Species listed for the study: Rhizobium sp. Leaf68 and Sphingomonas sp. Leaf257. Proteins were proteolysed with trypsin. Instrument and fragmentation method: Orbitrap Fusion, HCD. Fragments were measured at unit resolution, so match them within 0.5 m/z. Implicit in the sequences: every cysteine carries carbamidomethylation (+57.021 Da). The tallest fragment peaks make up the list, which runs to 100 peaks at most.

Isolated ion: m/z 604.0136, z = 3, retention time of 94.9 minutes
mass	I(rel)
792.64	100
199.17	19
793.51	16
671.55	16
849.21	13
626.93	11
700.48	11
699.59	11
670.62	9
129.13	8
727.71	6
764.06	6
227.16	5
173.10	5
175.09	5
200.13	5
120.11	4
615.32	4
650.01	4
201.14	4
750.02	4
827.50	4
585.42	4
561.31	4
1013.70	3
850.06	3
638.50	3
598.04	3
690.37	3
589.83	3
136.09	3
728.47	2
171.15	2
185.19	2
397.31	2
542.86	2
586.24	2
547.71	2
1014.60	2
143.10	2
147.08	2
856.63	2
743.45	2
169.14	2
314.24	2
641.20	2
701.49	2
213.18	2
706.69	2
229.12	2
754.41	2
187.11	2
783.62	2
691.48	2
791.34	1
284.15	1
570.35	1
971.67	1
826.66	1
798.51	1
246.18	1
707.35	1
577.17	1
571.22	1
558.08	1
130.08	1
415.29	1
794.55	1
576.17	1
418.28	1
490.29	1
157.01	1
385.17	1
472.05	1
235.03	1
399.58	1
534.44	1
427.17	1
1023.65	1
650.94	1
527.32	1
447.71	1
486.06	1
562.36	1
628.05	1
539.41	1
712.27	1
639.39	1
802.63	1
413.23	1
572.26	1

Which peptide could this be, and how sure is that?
{"IIGEVERPLIEAMLAR": "99%"}

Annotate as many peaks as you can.
y1	175.09
a2	199.17
b2	227.16
y5	561.31
y5 isotope	562.36
y10 2+	585.42
y11 2+	650.01
y6	690.37
y6 isotope	691.48
y12 2+	699.59
y13 2+	764.06
y14 2+	792.64
y15 2+	849.21
y9	1013.70
y9 isotope	1014.60

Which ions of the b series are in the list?
b2.

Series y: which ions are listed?
y1, y5, y6, y9, y10, y11, y12, y13, y14 and y15.